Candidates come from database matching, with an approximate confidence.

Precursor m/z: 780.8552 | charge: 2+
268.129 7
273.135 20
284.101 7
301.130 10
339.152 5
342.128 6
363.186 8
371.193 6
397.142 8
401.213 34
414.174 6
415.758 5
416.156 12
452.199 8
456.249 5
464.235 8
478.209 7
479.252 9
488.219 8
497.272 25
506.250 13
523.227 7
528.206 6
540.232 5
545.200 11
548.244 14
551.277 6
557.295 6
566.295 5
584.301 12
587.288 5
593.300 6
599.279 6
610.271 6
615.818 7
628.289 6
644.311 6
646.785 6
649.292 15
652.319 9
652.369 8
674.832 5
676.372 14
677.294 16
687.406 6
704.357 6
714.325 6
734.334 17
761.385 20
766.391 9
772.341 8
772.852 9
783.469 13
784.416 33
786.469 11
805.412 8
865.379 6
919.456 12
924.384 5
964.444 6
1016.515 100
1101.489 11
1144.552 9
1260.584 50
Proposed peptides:
1. NWDEPNEFKPER [confident]
Modified residues: none | Monoisotopic mass: 1559.7005 Da | Precursor error: -3.0 ppm | Share of listed intensity explained: 40% | Bonds covered: 7 of 11 | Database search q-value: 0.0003 | Observed mass: 1559.696 Da | Order not fixed by the main ion series: N1-W2, F8-K9, P10-R12
Annotation: a2 273.135, b2-NH3 284.101, b2 301.130, internal DEP 342.128, y3 401.213, b3 416.156, internal WDEP 528.206, b4 545.200, y5 676.372, precursor-NH3²⁺ 772.341, y6 805.412, y7 919.456, y8 1016.515, y10 1260.584

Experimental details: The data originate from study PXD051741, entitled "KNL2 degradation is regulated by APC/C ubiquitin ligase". Source organism: Arabidopsis thaliana. Conditions of this sample: extract: IgG bead affinity purification, in-gel tryptic digest. The proteins were cleaved with trypsin. The measurements were made on maXis.